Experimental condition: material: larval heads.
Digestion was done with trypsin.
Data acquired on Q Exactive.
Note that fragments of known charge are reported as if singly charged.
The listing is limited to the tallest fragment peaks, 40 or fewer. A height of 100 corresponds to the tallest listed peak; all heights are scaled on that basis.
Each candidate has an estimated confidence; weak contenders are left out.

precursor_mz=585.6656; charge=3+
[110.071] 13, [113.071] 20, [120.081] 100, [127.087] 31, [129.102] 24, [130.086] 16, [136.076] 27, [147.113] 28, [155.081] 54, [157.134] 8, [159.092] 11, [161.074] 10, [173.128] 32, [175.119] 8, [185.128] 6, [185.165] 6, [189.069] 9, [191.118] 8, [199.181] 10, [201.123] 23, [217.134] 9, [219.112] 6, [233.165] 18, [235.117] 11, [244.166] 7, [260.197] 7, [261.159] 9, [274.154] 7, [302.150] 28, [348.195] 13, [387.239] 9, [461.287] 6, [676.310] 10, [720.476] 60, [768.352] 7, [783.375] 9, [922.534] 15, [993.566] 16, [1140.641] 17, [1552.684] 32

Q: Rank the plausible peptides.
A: GPFISIFASDPHIIIK, secure

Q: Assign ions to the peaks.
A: immonium H = 110.071, immonium F = 120.081, a2 = 127.087, y1-18 = 129.102, y1-17 = 130.086, y1 = 147.113, b2 = 155.081, int IS-28 = 173.128, int FA-28 = 191.118, int IS = 201.123, int FA = 219.112, int FI-28 = 233.165, int PH = 235.117, y2 = 260.197, int FI = 261.159, a3 = 274.154, b3 = 302.150, int FIS = 348.195, int PHII = 461.287, y6 = 720.476, y8 = 922.534, y9 = 993.566, y10 = 1140.641

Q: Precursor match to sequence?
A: Using the theoretical m/z of 585.6662, one obtains an error of -1.0 ppm.

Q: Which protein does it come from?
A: Kinase D-interacting substrate of 220 kDa B (kidins220b, Q7T163), residues 807 to 822 (other genes whose proteins hold it: 1).

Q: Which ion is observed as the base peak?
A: m/z 120.081, ion immonium F, the immonium ion of phenylalanine.

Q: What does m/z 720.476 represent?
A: m/z 720.476 corresponds to y6, i.e. the last 6 residues (PHIIIK), charge 1+.